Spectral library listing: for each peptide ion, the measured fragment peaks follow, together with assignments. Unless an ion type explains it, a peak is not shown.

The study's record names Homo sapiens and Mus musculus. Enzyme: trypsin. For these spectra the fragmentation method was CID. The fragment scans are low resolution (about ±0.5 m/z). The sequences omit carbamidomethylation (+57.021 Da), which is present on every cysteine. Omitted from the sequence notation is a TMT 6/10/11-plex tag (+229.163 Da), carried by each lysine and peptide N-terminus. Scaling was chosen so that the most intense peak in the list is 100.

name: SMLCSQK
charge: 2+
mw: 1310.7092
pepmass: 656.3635
m_z: [317.1,376.2,420.3,448.2,504.4,561.2,591.1,647.4,693.3,721.4,751.3,752.5,936.3,995.5]
y: [7,22,7,23,6,27,28,100,7,20,39,11,11,16]
ann: ["b1","y1","a2","b2","y2","b3","y3","precursor-H2O++","a4","b4","y4","y4 13C","b6","y6"]
Confidence in the match: secure

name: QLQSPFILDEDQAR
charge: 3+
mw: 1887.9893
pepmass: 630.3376
m_z: [246.1,423.9,471.3,489.2,513.3,522.4,578.8,599.1,602.3,618.0,624.4,646.2,686.2,733.3,846.2,930.3,1043.4]
y: [9,17,8,20,13,100,60,24,78,13,16,15,26,89,29,14,10]
ann: ["y2","y7++","b2 or y8-H2O++","y4","b7-H2O++","b7++","b8++","b3","y10++","y5","precursor-H2O+++","y11++","b4","y6","y7","b6","b7"]
Confidence in the match: secure